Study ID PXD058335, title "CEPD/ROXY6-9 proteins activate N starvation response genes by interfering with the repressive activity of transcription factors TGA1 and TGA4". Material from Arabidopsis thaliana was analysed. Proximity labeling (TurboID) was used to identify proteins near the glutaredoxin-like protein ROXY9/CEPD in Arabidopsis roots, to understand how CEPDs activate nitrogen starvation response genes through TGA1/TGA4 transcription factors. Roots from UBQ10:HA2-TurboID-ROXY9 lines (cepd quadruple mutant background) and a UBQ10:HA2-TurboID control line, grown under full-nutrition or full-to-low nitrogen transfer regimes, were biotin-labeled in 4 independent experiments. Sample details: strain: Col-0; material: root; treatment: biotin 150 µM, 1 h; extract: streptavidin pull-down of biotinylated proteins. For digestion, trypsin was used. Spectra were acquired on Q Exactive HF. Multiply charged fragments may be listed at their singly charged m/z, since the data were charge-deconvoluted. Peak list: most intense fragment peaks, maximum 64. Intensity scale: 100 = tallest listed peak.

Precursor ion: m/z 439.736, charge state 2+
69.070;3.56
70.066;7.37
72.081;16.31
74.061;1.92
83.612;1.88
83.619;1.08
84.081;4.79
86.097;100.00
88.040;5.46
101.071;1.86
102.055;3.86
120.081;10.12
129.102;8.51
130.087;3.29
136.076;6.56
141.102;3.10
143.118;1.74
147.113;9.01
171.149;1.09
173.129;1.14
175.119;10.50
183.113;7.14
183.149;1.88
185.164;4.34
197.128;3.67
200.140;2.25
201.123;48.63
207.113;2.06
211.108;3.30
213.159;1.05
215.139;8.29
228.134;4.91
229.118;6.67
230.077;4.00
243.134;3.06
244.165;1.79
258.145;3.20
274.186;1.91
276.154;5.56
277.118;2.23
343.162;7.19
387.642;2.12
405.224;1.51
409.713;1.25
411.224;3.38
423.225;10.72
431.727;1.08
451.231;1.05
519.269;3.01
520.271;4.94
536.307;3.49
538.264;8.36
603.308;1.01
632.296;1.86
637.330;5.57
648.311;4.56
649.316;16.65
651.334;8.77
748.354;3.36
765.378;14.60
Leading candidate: LNDLFEK
Probability correct: 98%
Mods: none
Chemical formula: C40H63N9O13
Calculated mass: 877.4545 Da
Matched intensity: 65%
Bonds covered: 6 of 6
Order not shown by the fragments: none
Labelled peaks: {"imm(L/I)": 86.097, "DL-CO internal": 201.123, "y6": 765.378, "y3": 423.225, "imm(F)": 120.081, "y1": 147.113, "y5": 651.334, "y1-H2O": 129.102, "b3": 343.162, "DL internal": 229.118, "y2": 276.154, "imm(D)": 88.040, "b2": 228.134, "imm(K-NH3)": 84.081, "ND internal": 230.077, "imm(E)": 102.055, "y4": 536.307, "y6-NH3": 748.354, "b2-NH3": 211.108, "y1-NH3": 130.087, "y2-H2O": 258.145, "a2": 200.140, "FE internal": 277.118, "b5": 603.308}